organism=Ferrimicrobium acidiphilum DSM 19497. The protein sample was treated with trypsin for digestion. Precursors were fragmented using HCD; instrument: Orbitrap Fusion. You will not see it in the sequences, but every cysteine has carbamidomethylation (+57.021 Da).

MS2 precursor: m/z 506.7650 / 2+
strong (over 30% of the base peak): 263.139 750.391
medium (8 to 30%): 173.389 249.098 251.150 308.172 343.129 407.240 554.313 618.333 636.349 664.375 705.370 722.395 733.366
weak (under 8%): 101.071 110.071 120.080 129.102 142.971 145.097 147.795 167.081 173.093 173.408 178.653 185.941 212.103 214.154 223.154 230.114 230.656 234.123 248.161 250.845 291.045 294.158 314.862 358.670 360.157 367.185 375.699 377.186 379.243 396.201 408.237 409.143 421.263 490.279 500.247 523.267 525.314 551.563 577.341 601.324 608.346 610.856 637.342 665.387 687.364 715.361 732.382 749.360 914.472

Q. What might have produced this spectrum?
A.
1. LHGVTQNPF	0.98

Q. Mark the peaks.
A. 263.139 [y2]; 750.391 [b7]; 636.349 [b6]; 251.150 [b2]; 407.240 [b4]; 733.366 [b7-NH3]; 308.172 [b3]; 722.395 [a7]; 618.333 [b6-H2O]; 377.186 [y3]; 379.243 [a4]; 490.279 [b5-H2O]; 367.185 [b7-NH3 2+]; 732.382 [b7-H2O]; 375.699 [b7 2+]; 110.071 [immonium H]; 230.114 [TQ internal]; 212.103 [NP internal]; 360.157 [y3-NH3]; 101.071 [immonium Q]; 294.158 [HGV internal]; 223.154 [a2]; 120.080 [immonium F]